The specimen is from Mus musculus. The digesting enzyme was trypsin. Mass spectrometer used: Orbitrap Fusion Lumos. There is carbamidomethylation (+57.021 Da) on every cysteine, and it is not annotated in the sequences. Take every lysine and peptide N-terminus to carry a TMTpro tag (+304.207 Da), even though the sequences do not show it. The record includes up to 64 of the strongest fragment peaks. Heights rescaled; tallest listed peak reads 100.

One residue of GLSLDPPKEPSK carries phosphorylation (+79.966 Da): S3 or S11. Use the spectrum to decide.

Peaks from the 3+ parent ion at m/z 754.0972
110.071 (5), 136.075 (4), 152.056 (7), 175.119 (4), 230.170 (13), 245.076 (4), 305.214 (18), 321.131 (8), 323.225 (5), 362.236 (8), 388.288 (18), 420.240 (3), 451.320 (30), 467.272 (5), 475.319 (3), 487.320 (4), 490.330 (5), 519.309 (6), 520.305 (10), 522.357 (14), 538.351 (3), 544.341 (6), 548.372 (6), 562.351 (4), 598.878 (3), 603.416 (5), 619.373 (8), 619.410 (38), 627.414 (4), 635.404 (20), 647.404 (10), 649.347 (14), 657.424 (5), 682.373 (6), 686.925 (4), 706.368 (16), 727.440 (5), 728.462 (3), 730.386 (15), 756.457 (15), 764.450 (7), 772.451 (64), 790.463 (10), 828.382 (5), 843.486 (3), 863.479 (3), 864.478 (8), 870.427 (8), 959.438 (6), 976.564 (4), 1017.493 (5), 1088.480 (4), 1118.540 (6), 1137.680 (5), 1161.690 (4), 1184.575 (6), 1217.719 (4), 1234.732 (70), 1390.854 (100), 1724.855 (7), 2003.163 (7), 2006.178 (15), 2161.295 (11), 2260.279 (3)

The site is S3, that is, GLS[Phospho]LDPPKEPSK. Looking at y3 at 635.404, y6(2+) at 647.404 and y7 at 1390.854, the match is with S3, not with S11.

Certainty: 99%
Interpreted peaks:
m/z 451.32: y1
m/z 538.35: y2
m/z 635.40: y3
m/z 764.45: y4
m/z 598.88: y5(2+)
m/z 647.40: y6(2+)
m/z 1390.85: y7
m/z 362.24: b1
m/z 475.32: b2
m/z 870.43: b5
m/z 686.93: y7-18(2+)
m/z 544.34: b3-98
m/z 657.42: b4-98
m/z 772.45: b5-98
m/z 2260.28: parent
m/z 627.41: int PPK
m/z 756.46: int PPKE
m/z 843.49: int PKEPS
m/z 305.21: cleaved tag